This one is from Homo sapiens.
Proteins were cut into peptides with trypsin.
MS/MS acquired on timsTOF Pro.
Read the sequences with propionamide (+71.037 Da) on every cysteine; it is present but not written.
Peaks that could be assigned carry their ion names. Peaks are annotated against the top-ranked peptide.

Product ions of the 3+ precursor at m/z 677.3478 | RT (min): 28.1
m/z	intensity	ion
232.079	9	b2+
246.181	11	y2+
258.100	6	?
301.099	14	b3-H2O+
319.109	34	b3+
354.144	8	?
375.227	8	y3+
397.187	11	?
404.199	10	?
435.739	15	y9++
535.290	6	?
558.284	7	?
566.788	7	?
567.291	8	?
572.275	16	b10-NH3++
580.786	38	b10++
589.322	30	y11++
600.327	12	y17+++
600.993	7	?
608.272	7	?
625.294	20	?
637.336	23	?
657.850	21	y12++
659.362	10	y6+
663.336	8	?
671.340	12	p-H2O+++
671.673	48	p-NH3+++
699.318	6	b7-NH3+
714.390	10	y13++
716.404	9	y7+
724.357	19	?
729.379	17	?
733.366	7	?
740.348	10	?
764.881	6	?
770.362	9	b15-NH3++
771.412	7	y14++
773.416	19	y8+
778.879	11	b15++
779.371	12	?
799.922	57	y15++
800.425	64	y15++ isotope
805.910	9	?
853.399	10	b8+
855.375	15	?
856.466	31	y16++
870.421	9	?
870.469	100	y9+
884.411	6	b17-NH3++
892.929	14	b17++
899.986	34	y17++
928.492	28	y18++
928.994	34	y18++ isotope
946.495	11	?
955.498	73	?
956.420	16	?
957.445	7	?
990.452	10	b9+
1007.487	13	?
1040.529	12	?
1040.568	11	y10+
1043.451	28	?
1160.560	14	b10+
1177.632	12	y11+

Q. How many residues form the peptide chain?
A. Length: 19 residues.

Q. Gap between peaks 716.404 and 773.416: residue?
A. Peak-to-peak difference 57.012; matches glycine (G), residue mass 57.021.

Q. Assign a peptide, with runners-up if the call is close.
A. CGSLGNIHHK[+42.0106]PGGGQVEVK (probable, 90%)